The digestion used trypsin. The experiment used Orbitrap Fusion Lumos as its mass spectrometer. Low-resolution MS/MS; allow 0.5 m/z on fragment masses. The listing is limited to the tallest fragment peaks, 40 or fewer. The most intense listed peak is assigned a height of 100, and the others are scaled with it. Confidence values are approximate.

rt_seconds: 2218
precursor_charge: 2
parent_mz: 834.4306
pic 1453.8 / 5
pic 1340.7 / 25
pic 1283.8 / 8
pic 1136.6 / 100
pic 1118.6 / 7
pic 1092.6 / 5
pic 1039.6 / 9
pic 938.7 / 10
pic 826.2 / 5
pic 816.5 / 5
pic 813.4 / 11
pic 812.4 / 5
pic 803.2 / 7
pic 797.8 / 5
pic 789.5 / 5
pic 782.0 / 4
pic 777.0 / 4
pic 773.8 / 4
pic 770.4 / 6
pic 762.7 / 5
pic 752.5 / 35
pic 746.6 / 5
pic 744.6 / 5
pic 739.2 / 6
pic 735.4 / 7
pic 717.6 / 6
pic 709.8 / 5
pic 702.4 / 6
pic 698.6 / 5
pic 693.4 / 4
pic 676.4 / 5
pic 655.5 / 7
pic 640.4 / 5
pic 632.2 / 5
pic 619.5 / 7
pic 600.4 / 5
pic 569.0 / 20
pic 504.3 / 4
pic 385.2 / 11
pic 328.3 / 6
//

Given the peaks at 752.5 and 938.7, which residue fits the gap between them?
The peaks are 186.2 apart, matching tryptophan (W) with residue mass 186.1.

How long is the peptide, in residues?
Its length is 14 residues.

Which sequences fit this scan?
DVLGFPTWPHETLR, near certain

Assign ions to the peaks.
b3 (328.3) | b4 (385.2) | a5 (504.3) | y9^2 (569.0) | b11^2 (640.4) | y5 (655.5) | a7 (702.4) | y6-17 (735.4) | y6 (752.5) | y13^2 (777.0) | y7 (938.7) | y8 (1039.6) | y9-18 (1118.6) | y9 (1136.6) | y10 (1283.8) | y11 (1340.7) | y12 (1453.8)